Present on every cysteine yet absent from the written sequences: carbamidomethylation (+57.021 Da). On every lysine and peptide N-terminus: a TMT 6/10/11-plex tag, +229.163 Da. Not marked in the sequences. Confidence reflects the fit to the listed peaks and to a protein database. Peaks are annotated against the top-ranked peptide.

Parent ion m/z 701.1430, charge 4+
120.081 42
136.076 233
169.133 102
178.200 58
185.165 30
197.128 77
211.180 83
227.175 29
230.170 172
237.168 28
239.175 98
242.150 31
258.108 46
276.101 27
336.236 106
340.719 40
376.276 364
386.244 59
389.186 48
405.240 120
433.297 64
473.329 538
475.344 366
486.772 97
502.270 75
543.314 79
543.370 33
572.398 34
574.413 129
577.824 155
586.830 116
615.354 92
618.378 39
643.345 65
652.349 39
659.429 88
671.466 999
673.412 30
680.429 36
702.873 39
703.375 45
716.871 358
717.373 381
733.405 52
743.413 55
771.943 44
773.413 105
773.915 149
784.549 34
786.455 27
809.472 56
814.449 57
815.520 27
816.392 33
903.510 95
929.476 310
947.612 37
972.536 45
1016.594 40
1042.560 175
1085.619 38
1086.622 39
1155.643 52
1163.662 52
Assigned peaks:
- 376.276: y_1
- 473.329: y_2
- 237.168: y_2^2
- 572.398: y_3
- 659.429: y_4
- 815.520: y_6
- 543.370: b_3
- 680.429: b_4
- 340.719: b_4^2
- 809.472: b_5
- 405.240: b_5^2
- 972.536: b_6
- 486.772: b_6^2
- 1085.619: b_7
- 543.314: b_7^2
- 586.830: b_8^2
- 652.349: b_9^2
- 716.871: b_10^2
- 773.413: b_11^2
- 577.824: b_8-18^2
- 643.345: b_9-18^2
- 258.108: internal-EAG
- 136.076: imm(Y)
- 230.170: tag ion
- 717.373: b_10^2 M+1
- 773.915: b_11^2 M+1
- 1086.622: b_7 M+1
ID: LSLHEYLSMELLQEAGVSVPK (0.99)
Modifications: only the fixed ones
Elemental formula: C121[13C]8H211N27[15N]2O37S
Calculated monoisotopic mass: 2800.5450 Da
Share of listed intensity explained: 48%
Bond coverage: 14 of 20
Protein match: Succinate--CoA ligase [ADP-forming] subunit beta, mitochondrial (Sucla2, Q9Z2I9)
Protein's organism: Mus musculus
Precursor neutral mass: 2800.543 Da

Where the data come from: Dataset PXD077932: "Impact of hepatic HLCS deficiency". The sample is from Mus musculus. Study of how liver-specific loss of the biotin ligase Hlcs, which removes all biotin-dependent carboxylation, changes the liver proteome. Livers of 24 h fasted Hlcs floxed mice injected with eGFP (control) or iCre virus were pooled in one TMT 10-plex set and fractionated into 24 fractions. Proteins were subjected to digestion with trypsin. Spectra were acquired by HCD fragmentation; the instrument was Orbitrap Fusion Lumos.